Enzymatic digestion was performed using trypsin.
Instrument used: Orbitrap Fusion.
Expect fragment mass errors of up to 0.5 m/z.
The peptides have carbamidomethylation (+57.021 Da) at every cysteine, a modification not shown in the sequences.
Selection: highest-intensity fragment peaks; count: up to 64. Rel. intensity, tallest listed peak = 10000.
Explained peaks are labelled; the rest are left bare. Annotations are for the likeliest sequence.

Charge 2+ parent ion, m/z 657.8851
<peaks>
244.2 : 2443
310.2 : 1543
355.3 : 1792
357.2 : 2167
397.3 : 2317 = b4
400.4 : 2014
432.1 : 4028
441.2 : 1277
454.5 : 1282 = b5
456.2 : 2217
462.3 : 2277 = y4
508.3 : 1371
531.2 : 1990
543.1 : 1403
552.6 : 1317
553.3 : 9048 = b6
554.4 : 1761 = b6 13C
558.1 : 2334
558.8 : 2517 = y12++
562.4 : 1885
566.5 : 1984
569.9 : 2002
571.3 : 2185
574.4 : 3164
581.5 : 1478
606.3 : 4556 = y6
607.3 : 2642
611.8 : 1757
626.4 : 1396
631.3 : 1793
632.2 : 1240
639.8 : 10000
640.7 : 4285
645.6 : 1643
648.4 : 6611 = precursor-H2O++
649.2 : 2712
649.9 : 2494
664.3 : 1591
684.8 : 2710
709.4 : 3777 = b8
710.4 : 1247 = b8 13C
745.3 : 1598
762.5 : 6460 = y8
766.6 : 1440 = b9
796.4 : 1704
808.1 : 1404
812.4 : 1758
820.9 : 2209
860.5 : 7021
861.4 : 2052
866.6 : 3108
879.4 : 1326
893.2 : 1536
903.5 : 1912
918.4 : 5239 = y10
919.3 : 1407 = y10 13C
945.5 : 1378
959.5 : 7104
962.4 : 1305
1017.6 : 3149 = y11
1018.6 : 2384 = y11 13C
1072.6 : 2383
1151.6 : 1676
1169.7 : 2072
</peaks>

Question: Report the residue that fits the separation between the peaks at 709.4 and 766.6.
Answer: They sit 57.2 apart, and that matches glycine (G) (residue mass 57.0).

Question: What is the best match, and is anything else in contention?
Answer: VVVVGVVGGSDLSK (confident, 98%)